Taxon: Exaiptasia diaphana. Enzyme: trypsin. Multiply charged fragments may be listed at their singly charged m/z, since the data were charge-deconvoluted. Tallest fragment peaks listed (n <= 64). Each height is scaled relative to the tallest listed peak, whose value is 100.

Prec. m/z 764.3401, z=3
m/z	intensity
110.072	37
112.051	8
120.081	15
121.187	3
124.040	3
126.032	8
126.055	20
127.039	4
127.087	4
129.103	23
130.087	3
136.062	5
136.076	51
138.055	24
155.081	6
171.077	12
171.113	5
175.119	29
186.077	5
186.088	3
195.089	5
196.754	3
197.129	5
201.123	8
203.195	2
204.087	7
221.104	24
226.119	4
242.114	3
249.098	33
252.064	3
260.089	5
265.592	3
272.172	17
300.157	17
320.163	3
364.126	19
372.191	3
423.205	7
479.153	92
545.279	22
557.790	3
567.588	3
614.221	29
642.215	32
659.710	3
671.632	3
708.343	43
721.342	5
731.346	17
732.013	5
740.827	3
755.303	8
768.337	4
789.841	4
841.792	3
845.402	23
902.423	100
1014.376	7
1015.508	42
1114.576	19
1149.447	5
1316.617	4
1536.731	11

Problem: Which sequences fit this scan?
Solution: (-17.03)-QHDDYISDGYVIGHYANNAR
Reliability: confident, 99%

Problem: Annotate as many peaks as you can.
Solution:
y1	175.119
y5	545.279
y6	708.343
y7	845.402
y7²⁺	423.205
y8	902.423
y9	1015.508
y10	1114.576
y10²⁺	557.790
y14	1536.731
b2	249.098
b3	364.126
b4	479.153
b5	642.215
b6	755.303
b9	1014.376
a2	221.104
a5	614.221
int IG	171.113
int AN	186.088
int GH	195.089
int IS	201.123
int SDG	260.089
int GYV	320.163
immonium H	110.072
immonium Y	136.076

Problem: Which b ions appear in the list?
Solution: b2, b3, b4, b5, b6 and b9.

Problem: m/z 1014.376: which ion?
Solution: m/z 1014.376 = b9; the first 9 residues (QHDDYISDG), charge 1+.

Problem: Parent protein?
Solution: Spermatogenesis-associated protein 6 N-terminal domain-containing protein (A0A913WVN4), residues 88 to 107; the same sequence is also encoded elsewhere (other genes: 1).